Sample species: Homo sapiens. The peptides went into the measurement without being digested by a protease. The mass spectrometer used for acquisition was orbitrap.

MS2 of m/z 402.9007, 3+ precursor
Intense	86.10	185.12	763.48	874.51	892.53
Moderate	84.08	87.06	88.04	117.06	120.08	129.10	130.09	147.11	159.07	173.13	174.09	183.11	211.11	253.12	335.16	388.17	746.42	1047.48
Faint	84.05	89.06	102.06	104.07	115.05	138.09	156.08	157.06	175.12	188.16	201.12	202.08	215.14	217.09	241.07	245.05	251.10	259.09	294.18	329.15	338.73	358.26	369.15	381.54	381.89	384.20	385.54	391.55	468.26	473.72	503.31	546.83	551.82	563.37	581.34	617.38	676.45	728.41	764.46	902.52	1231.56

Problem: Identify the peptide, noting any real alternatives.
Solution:
  NSIESLRLFK, probability 0.99

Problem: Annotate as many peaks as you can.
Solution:
- 147.11: y1
- 294.18: y2
- 563.37: y4
- 676.45: y5
- 338.73: y5^2+
- 763.48: y6
- 892.53: y7
- 503.31: y8^2+
- 546.83: y9^2+
- 202.08: b2
- 129.10: y1-H2O
- 130.09: y1-NH3
- 874.51: y7-H2O
- 87.06: a1
- 174.09: a2
- 173.13: internal SI-CO
- 183.11: internal SI-H2O
- 201.12: internal SI
- 84.05: immonium E-H2O
- 84.08: immonium K-NH3
- 86.10: immonium L/I
- 102.06: immonium E
- 120.08: immonium F

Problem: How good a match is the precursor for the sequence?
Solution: Using the theoretical m/z of 402.8996, one obtains an error of +2.9 ppm.